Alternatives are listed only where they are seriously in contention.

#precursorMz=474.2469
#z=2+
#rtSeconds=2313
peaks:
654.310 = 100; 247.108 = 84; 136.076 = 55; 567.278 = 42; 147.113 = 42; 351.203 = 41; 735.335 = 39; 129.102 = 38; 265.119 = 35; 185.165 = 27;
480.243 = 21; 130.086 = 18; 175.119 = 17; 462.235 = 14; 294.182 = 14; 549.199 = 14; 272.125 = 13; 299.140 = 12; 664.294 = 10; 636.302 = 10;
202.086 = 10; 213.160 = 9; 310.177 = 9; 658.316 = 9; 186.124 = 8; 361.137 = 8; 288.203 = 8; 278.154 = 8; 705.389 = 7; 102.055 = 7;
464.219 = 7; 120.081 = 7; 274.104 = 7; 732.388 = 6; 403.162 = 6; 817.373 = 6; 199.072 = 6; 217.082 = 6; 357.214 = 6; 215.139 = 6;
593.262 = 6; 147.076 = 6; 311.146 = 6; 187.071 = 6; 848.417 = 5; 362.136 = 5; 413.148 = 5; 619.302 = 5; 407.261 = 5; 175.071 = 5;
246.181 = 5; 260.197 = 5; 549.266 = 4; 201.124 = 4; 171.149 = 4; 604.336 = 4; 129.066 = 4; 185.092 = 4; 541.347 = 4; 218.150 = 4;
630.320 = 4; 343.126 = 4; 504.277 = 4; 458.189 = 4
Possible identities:
1. VIAAEGEMK - 99%
Molecular formula: C40H70N10O14S; Calculated monoisotopic mass: 946.4794 Da; Error: -0.1 ppm; Protein match: Band 7 domain-containing protein (g.41049, A0A1B6GIR5)
Explained peaks: y1 at 147.113, y2 at 278.154, y4 at 464.219, y5 at 593.262, y6 at 664.294, y7 at 735.335, y8 at 848.417, b2 at 213.160, y1-H2O at 129.102, y1-NH3 at 130.086, a2 at 185.165, imm(E) at 102.055
Looks chimeric with: EYSSEGFK, charge 2, m/z 473.71; its peaks: y2 at 294.182, y3 at 351.203, y4 at 480.243, y5 at 567.278, y6 at 654.310, y7 at 817.373

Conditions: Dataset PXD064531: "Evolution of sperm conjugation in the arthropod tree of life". The sample: organism: Cuerna striata; material: spermatostyles (pooled from several males); extract: SDS-PAGE gel slice, in-gel tryptic digest; fraction: gel slice 4. Peptides were produced with trypsin as the protease. Source instrument: Orbitrap Fusion Lumos.